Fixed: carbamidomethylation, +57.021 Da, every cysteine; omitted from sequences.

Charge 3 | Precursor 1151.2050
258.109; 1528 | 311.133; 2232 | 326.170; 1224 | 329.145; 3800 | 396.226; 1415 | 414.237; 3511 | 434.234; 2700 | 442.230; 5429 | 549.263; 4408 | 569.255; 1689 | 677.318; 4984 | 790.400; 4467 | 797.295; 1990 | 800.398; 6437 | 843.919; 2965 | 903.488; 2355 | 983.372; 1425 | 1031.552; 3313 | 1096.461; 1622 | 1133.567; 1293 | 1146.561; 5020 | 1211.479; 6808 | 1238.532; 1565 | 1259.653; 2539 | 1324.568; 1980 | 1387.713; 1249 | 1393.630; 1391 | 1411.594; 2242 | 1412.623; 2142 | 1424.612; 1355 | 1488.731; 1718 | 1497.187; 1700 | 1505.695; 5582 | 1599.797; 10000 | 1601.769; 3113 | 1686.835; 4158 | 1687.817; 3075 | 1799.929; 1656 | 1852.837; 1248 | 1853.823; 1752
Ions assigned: y4 (434.23) | y5 (549.26) | y6 (677.32) | y7 (790.40) | y8 (903.49) | y9 (1031.55) | y10 (1146.56) | y11 (1259.65) | y12 (1387.71) | y14 (1599.80) | y14^2+ (800.40) | y15 (1686.84) | y15^2+ (843.92) | y16 (1799.93) | y26^2+ (1505.70) | b3 (258.11) | b4 (329.15) | b5 (442.23) | b12 (1238.53) | b13 (1424.61) | b17 (1852.84) | y26-NH3^2+ (1497.19) | b4-H2O (311.13) | a5 (414.24) | internal-PDQLD (569.26)
Putative peptide: EGAALPPEDDDQWLDLSPDQLDQLLQDTTGR - near certain
Calculated mass: 3450.6063 Da; Intensity explained: 72%; Cleavages seen: 17 of 30; Protein: Ecdysoneless cell cycle regulator (Ecd, G3I2P4); Protein positions: 403-433; Species: Cricetulus griseus; Observed mass: 3450.593 Da; Order not shown by the fragments: E1-A3, P6-Q12, L14-D15, P18-D19, T28-R31

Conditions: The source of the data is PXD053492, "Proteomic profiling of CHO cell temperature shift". Species: Cricetulus griseus. Sample conditions: strain: CHO-K1 (monoclonal antibody producing); material: cells; medium: SFM-II; treatment: temperature shift to 31 °C. enzyme=trypsin. Instrument used: Orbitrap Eclipse. Fragmentation used: HCD.